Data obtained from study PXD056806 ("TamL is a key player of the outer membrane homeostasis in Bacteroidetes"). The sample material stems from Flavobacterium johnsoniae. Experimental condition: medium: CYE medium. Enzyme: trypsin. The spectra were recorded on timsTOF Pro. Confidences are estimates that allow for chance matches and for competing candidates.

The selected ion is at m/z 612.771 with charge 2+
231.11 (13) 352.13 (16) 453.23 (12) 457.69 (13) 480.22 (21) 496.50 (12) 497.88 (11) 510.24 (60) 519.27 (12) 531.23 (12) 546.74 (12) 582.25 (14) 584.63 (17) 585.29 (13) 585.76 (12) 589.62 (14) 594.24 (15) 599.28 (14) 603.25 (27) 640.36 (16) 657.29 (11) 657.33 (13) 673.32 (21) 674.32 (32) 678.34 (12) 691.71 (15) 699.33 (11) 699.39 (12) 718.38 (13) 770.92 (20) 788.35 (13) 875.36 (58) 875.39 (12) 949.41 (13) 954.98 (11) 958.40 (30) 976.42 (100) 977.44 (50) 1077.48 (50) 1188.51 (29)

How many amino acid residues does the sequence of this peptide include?
10 residues in total.

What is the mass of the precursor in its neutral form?
1223.527 Da. Working: subtract the proton mass 1.00728 from the m/z, then multiply by 2.

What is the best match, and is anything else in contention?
{"FTTSDYGMFR": "firm"}

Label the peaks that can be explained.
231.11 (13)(b2-H2O) 352.13 (16)(internal-YGM) 453.23 (12)(y3) 457.69 (13)(unassigned) 480.22 (21)(unassigned) 496.50 (12)(unassigned) 497.88 (11)(unassigned) 510.24 (60)(unassigned) 519.27 (12)(unassigned) 531.23 (12)(unassigned) 546.74 (12)(unassigned) 582.25 (14)(unassigned) 584.63 (17)(unassigned) 585.29 (13)(unassigned) 585.76 (12)(unassigned) 589.62 (14)(unassigned) 594.24 (15)(unassigned) 599.28 (14)(unassigned) 603.25 (27)(unassigned) 640.36 (16)(unassigned) 657.29 (11)(unassigned) 657.33 (13)(unassigned) 673.32 (21)(y5) 674.32 (32)(unassigned) 678.34 (12)(unassigned) 691.71 (15)(unassigned) 699.33 (11)(unassigned) 699.39 (12)(unassigned) 718.38 (13)(unassigned) 770.92 (20)(unassigned) 788.35 (13)(y6) 875.36 (58)(y7) 875.39 (12)(unassigned) 949.41 (13)(unassigned) 954.98 (11)(unassigned) 958.40 (30)(y8-H2O) 976.42 (100)(y8) 977.44 (50)(unassigned) 1077.48 (50)(y9) 1188.51 (29)(unassigned)

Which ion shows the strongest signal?
m/z 976.42 is labelled y8, which refers to the last 8 residues (TSDYGMFR), charge 1+.

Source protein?
TonB-dependent receptor (BKM63_07250, A0A1J7BVF0), residues 257 to 266 (shared; other genes: 1).

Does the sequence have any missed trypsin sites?
None present.

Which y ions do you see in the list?
y3, y5, y6, y7, y8 and y9.